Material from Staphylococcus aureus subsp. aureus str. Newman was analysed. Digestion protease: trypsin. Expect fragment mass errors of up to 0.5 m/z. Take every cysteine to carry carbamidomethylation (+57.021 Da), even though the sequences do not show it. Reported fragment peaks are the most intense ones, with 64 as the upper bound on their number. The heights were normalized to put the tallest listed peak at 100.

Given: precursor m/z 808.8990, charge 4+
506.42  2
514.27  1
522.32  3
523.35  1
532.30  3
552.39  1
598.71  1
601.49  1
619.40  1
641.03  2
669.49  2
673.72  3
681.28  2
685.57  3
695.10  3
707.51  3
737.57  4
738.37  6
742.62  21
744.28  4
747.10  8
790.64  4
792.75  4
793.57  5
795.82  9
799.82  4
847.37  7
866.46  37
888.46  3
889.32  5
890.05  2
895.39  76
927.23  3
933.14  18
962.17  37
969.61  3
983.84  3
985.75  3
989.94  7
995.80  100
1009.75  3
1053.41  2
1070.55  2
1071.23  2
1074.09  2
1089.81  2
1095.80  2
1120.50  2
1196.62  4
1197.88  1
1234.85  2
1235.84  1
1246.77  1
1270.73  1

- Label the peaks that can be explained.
  532.30: b5-H2O
795.82: y14++
866.46: y24+++
895.39: y25+++
933.14: y26+++
962.17: y27+++
985.75: y17++
995.80: y28+++
1196.62: y10
1234.85: y22++

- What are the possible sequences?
  TFTSLSGANDVVAHELTHGVTQETANLEYK (confidence 99%)

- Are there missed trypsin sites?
  The peptide contains none.

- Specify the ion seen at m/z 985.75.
  Ion: y17++. m/z: 985.75. Corresponds to the last 17 residues (HELTHGVTQETANLEYK), charge 2+.